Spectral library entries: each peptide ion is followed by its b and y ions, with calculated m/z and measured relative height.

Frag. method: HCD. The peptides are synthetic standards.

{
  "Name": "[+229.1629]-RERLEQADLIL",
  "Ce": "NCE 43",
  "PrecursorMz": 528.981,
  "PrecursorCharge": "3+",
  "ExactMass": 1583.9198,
  "mzs": [132.102, 245.186, 336.211, 386.271, 457.274, 515.314, 521.304, 556.822, 614.336, 670.878],
  "intensities": [11.0, 1.0, 8.0, 2.0, 6.0, 1.0, 5.0, 6.0, 100.0, 3.0],
  "ion": ["y1", "y2", "b3++", "b1", "b5++", "b2", "b6++", "b7++", "b8++", "b9++"]
}

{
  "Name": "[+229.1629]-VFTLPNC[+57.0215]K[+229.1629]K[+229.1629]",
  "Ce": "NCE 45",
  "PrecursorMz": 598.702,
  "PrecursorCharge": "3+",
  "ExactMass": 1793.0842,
  "mzs": [329.239, 367.270, 376.276, 447.286, 476.307, 504.307, 552.834, 577.355, 609.376, 659.899, 690.439, 733.434, 787.492, 893.564, 901.534, 1007.607, 1104.660, 1217.744, 1318.792, 1465.860],
  "intensities": [100.0, 2.0, 45.0, 5.0, 78.0, 5.0, 46.0, 94.0, 7.0, 3.0, 32.0, 2.0, 1.0, 9.0, 4.0, 11.0, 46.0, 5.0, 2.0, 2.0],
  "ion": ["b1", "y2++", "y1", "y3++", "b2", "y4++", "y5++", "b3", "y6++", "y7++", "b4", "y8++", "b5", "y3", "b6", "y4", "y5", "y6", "y7", "y8"]
}

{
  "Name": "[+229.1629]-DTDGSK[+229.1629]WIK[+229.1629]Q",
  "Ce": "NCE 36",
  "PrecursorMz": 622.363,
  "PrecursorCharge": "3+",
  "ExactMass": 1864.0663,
  "mzs": [147.076, 345.197, 446.245, 504.334, 531.795, 561.272, 580.881, 617.418, 618.293, 624.397, 624.835, 652.908, 681.377, 705.325, 710.422, 760.945, 803.498],
  "intensities": [8.0, 27.0, 7.0, 27.0, 19.0, 74.0, 7.0, 13.0, 5.0, 4.0, 25.0, 100.0, 16.0, 5.0, 8.0, 32.0, 16.0],
  "ion": ["y1", "b1", "b2", "y2", "b6++", "b3", "y5++", "y3", "b4", "y6++", "b7++", "y7++", "b8++", "b5", "y8++", "y9++", "y4"]
}

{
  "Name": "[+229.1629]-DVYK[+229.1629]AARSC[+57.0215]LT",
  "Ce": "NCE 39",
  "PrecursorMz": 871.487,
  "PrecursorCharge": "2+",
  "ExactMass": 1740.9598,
  "mzs": [345.197, 444.266, 518.316, 553.834, 568.326, 607.329, 631.885, 636.313, 649.858, 675.401, 699.392, 707.350, 755.416, 778.388, 811.958, 964.587, 1035.624, 1106.661, 1135.646, 1298.709, 1397.777],
  "intensities": [100.0, 34.0, 11.0, 8.0, 2.0, 24.0, 14.0, 6.0, 3.0, 7.0, 39.0, 9.0, 10.0, 10.0, 7.0, 5.0, 3.0, 6.0, 6.0, 4.0, 16.0],
  "ion": ["b1", "b2", "b5++", "b6++", "y8++", "b3", "b7++", "y5", "y9++", "b8++", "y10++", "y6", "b9++", "y7", "b10++", "b4", "b5", "b6", "y8", "y9", "y10"]
}

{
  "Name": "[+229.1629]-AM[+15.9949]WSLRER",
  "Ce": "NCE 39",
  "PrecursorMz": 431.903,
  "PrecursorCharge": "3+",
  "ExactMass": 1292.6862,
  "mzs": [175.119, 230.635, 287.177, 301.207, 304.162, 330.693, 423.733, 448.243, 460.263, 495.773, 497.250, 573.347, 634.322, 660.379, 721.354, 846.458],
  "intensities": [100.0, 3.7, 24.4, 75.6, 36.6, 13.4, 31.7, 26.8, 2.4, 1.2, 2.4, 3.7, 3.7, 21.9, 2.4, 2.4],
  "ion": ["y1", "y3++", "y4++", "b1", "y2", "y5++", "y6++", "b2", "y3", "b6++", "y7++", "y4", "b3", "y5", "b4", "y6"]
}